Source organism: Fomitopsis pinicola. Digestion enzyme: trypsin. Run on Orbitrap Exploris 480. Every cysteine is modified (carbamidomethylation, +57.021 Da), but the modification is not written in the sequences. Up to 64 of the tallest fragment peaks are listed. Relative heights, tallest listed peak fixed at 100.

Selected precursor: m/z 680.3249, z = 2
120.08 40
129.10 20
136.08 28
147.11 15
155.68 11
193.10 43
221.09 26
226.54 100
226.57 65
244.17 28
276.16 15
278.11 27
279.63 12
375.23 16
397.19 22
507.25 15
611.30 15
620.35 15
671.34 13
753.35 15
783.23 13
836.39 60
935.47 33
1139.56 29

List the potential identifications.
* GYGFVTDSASVEK (secure, 99%)

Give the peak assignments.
[(120.08, "F immonium"), (129.10, "y1-H2O"), (136.08, "Y immonium"), (147.11, "y1"), (193.10, "a2"), (221.09, "b2"), (276.16, "y2"), (278.11, "b3"), (375.23, "y3"), (836.39, "y8"), (935.47, "y9"), (1139.56, "y11")]

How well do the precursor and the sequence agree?
The computed m/z is 680.3250; the error is therefore -0.1 ppm.